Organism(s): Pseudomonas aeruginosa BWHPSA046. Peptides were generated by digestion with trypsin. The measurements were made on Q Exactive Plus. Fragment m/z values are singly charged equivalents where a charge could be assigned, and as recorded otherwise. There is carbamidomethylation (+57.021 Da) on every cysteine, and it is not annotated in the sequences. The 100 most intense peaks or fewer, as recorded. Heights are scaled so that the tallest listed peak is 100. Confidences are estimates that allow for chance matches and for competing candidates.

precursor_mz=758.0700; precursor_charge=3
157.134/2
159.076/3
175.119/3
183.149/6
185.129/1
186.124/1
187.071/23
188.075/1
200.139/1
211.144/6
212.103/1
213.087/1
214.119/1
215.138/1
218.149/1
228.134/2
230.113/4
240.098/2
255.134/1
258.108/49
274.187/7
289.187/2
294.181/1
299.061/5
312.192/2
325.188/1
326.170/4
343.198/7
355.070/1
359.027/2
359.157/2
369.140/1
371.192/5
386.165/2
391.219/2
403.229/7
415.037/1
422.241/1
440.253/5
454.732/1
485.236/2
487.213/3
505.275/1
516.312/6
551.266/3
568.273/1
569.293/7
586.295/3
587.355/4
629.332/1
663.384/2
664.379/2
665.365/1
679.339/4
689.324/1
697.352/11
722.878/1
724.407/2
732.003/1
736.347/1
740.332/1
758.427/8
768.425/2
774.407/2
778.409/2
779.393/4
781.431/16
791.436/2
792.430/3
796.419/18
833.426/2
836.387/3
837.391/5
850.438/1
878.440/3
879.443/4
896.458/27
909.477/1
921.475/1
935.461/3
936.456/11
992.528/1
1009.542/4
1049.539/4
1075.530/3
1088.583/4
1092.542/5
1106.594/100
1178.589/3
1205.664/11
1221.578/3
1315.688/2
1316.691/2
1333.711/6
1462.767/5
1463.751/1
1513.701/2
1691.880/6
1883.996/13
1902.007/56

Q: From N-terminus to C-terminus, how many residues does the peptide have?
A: The peptide has 21 residues.

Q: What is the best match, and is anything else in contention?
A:
1. GEALPLTQEQVPLN[+0.9840]GHAIEVR: 0.95

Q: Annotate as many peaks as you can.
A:
m/z 157.134: int(AL-CO)
m/z 159.076: a2
m/z 175.119: y1
m/z 183.149: int(LP-CO)
m/z 185.129: int(AL)
m/z 187.071: b2
m/z 188.075: b2 M+1
m/z 200.139: int(QV-CO)
m/z 211.144: int(LP)
m/z 215.138: int(LT)
m/z 228.134: int(QV)
m/z 230.113: a3
m/z 240.098: b3-H2O
m/z 258.108: b3
m/z 274.187: y2
m/z 294.181: y5 2+
m/z 312.192: int(PLT)
m/z 325.188: int(QVP)
m/z 326.170: int(PLN[+0.9840])
m/z 343.198: a4
m/z 359.157: int(TQE)
m/z 371.192: b4
m/z 386.165: int(QEQ)
m/z 391.219: y7 2+
m/z 403.229: y3
m/z 440.253: int(PLTQ)
m/z 485.236: int(QEQV)
m/z 487.213: int(TQEQ)
m/z 505.275: y9 2+
m/z 516.312: y4
m/z 569.293: int(PLTQE)
m/z 587.355: y5
m/z 697.352: int(PLTQEQ)
m/z 722.878: y13-H2O 2+
m/z 724.407: y6
m/z 781.431: y7
m/z 792.430: b8-H2O
m/z 878.440: y8-H2O
m/z 896.458: y8
m/z 921.475: b9-H2O
m/z 1009.542: y9
m/z 1049.539: b20 2+
m/z 1088.583: y10-H2O
m/z 1106.594: y10
m/z 1205.664: y11
m/z 1316.691: y12-NH3
m/z 1333.711: y12
m/z 1462.767: y13
m/z 1691.880: y15
m/z 1883.996: y17-H2O
m/z 1902.007: y17

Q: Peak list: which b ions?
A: b2, b3, b4 and b20.